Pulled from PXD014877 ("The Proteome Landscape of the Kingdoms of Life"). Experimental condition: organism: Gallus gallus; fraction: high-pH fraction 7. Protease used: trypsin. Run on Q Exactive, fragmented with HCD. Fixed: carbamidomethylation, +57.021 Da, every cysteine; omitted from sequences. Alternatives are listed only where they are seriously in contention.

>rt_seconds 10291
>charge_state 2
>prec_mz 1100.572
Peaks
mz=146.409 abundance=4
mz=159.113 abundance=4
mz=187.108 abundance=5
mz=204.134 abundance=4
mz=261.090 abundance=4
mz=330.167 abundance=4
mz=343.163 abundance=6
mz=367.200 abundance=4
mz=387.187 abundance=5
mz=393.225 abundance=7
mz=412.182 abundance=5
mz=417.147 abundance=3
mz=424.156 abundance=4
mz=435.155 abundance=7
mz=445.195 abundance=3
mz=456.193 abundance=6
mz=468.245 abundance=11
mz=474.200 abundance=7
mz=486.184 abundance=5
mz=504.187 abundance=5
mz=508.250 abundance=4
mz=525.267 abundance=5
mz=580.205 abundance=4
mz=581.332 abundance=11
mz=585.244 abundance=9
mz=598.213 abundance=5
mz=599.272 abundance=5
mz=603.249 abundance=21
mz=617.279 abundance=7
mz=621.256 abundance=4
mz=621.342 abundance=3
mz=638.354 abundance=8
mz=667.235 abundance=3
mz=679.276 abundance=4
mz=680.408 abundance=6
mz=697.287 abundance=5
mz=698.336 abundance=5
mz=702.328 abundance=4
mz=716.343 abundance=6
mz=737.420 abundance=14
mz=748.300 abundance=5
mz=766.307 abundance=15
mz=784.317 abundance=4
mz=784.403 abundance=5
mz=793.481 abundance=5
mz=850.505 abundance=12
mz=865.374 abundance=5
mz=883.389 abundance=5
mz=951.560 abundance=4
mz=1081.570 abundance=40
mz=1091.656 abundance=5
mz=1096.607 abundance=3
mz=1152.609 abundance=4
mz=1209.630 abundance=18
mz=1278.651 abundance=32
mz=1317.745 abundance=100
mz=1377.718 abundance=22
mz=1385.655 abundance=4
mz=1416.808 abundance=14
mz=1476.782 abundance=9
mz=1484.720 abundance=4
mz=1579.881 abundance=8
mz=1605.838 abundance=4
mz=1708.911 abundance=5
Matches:
- SVSSMEYVPEGQILVITYGK 90%
Modified residues: none
Elemental formula: C99H158N22O32S
Calculated monoisotopic mass: 2199.1133 Da
Bonds covered: 12 of 19
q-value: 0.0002
Protein: Serine-threonine kinase receptor-associated protein (STRAP, Q5ZL33)
Taxon: Gallus gallus
Neutral mass: 2199.129 Da
Fragment assignments:
- y(2), 204.134
- y(3), 367.200
- y(4), 468.245
- y(5), 581.332
- y(6), 680.408
- y(7), 793.481
- y(10), 1091.656
- y(12), 1317.745
- y(13), 1416.808
- y(14), 1579.881
- y(15), 1708.911
- b(2), 187.108
- b(6), 621.256
- b(7), 784.317
- b(8), 883.389
- b(4)-H2O, 343.163
- b(5)-H2O, 474.200
- b(6)-H2O, 603.249
- b(7)-H2O, 766.307
- b(8)-H2O, 865.374
- a(2), 159.113
- ME internal, 261.090
- PEGQ internal, 412.182
- MEY internal, 424.156
- SSME internal, 435.155
- PEGQI internal, 525.267
- PEGQIL internal, 638.354